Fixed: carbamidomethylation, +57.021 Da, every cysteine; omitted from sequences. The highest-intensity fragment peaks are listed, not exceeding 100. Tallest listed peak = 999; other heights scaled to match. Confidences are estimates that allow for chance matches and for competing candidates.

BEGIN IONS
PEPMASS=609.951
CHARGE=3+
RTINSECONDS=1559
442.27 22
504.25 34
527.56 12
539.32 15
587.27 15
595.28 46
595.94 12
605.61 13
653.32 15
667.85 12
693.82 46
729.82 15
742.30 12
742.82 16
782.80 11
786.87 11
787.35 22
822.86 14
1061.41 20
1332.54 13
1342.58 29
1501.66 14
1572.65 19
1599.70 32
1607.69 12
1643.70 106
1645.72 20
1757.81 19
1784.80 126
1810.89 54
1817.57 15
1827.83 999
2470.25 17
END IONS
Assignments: -
Top hit: none found

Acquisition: The sample derives from Periconia digitata. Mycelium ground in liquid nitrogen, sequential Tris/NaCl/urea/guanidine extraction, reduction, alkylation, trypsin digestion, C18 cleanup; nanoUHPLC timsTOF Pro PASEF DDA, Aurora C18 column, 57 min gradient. Experimental condition: strain: Y3 (CNCM I-4278); material: mycelium. The peptides result from digestion with trypsin. These spectra were measured on timsTOF Pro.